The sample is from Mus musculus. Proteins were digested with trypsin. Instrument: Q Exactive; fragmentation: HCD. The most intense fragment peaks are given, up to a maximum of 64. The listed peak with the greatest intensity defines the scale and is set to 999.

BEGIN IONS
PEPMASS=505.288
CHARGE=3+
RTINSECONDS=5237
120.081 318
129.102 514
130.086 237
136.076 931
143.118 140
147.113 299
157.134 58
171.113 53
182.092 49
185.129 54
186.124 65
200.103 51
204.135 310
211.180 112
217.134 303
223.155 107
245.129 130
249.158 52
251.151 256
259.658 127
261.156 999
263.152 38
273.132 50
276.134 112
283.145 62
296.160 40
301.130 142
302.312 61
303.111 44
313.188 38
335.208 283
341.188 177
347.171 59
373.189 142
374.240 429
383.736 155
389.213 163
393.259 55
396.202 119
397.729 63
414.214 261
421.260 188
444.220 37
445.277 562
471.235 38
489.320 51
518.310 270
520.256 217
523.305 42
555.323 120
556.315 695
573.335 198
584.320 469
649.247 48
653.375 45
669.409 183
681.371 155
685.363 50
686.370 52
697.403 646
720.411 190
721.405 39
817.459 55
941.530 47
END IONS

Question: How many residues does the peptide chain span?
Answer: 14 amino acid residues.

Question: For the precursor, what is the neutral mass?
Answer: A neutral mass of 1512.842 Da follows from (m/z − 1.00728) × 3.

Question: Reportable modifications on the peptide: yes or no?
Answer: The answer is no.

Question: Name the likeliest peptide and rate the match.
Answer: GILHYLPFQALGGK (99%)

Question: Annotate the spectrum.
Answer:
imm. F	120.08
y1-H2O	129.10
y1-NH3	130.09
imm. Y	136.08
a2	143.12
y1	147.11
internal AL-CO	157.13
b2	171.11
internal AL	185.13
y2-H2O	186.12
internal QA	200.10
y2	204.14
internal PF-CO	217.13
internal LH-CO	223.16
internal PF	245.13
internal LH	251.15
y3	261.16
internal HY-CO	273.13
internal FQ	276.13
internal HY	301.13
internal QAL	313.19
internal FQA	347.17
internal PFQ	373.19
y4	374.24
a4	393.26
b7²⁺	397.73
internal LHY	414.21
b4	421.26
y5	445.28
y6-NH3	556.32
y6	573.34
b5	584.32
a6	669.41
b6	697.40
y7	720.41
y8	817.46
b8	941.53

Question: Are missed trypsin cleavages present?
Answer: Zero.

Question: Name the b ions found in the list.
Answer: b2, b4, b5, b6, b7 and b8.